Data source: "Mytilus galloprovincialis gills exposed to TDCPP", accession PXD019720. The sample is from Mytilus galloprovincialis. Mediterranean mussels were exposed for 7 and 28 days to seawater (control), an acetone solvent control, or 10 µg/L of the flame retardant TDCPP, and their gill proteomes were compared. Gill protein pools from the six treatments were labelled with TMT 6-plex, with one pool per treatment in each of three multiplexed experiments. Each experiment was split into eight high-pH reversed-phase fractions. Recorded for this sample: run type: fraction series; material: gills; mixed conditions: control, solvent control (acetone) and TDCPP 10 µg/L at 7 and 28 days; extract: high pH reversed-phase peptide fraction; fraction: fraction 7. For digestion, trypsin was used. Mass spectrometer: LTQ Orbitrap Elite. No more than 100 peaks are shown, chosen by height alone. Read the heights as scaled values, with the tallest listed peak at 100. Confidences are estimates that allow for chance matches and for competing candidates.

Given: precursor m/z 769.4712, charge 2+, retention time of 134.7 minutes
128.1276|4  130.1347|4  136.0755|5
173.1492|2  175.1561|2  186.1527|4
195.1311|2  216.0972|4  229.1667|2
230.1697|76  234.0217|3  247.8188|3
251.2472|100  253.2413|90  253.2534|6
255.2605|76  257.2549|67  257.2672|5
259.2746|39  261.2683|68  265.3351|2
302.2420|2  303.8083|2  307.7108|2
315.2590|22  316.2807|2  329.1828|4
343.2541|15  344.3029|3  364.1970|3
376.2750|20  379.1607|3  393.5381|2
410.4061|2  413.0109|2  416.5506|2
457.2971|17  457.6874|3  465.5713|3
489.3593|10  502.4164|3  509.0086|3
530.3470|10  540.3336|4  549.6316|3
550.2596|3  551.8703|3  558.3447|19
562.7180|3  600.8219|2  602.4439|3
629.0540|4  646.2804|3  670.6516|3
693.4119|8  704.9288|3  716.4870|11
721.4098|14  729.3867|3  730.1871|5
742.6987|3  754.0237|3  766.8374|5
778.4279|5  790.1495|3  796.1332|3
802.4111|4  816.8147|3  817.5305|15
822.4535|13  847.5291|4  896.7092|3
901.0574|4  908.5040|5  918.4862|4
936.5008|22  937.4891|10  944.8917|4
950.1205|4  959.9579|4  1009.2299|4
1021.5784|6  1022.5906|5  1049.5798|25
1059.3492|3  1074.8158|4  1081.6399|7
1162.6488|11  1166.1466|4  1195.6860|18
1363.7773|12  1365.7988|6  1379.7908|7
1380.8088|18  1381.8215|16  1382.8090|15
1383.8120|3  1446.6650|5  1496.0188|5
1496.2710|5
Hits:
1. (tmt)-INTYTNLIK(tmt) (prob. 99%)
Modified residues: a TMT 6/10/11-plex tag on the N-terminus and a TMT 6/10/11-plex tag on K9; Theoretical neutral mass: 1536.9281 Da; Cleavages seen: 8 of 8; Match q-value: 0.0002; Organism: Mytilus galloprovincialis; Observed mass: 1536.928 Da; Order not fixed by the main ion series: none
Peak assignments: 128.13 reporter ion, 130.13 reporter ion, 136.08 Imm-Y, 230.17 intact tag, 315.26 a1, 329.18 internal TNL, 343.25 b1, 376.28 y1, 379.16 internal NTY, 457.30 b2, 489.36 y2, 530.35 a3, 540.33 b3-18, 558.34 b3, 602.44 y3, 693.41 a4, 716.49 y4, 721.41 b4, 817.53 y5, 822.45 b5, 908.50 a6, 918.49 b6-18, 936.50 b6, 1049.58 b7, 1081.64 y7, 1195.69 y8